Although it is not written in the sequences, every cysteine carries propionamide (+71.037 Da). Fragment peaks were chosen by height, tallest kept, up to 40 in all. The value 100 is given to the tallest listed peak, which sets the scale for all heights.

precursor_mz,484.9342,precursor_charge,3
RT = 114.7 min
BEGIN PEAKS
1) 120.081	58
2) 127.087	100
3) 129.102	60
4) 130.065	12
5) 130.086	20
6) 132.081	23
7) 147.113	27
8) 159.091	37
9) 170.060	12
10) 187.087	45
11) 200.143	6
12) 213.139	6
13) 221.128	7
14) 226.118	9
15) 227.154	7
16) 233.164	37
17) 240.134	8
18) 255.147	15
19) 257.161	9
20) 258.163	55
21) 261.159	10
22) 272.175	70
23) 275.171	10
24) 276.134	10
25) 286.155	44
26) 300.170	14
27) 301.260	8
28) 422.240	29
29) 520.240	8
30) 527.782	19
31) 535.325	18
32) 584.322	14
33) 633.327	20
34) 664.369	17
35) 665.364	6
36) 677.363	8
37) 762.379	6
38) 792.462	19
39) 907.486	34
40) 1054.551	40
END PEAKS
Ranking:
  VWIFDKEIFQK [0.99]
Chemical formula: C72H105N15O17
Theoretical neutral mass: 1451.7813 Da
Precursor mass error: -0.4 ppm
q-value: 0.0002
Precursor neutral mass: 1451.781 Da
Order not fixed by the main ion series: none
Matched peaks: immonium F 120.081, y1-H2O 129.102, y1-NH3 130.086, y1 147.113, immonium W 159.091, int IF-CO 233.164, y2-H2O 257.161, a2 258.163, int IF 261.159, int WI-CO 272.175, y2 275.171, int FQ 276.134, b2 286.155, int WI 300.170, y3 422.240, int FDKE 520.240, y8++ 527.782, y4 535.325, y9++ 584.322, y5 664.369, y10++ 677.363, y6 792.462, y7 907.486, y8 1054.551

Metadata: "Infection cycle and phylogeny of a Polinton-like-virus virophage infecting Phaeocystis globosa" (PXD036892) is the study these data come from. Proteolysis: trypsin. These are HCD spectra.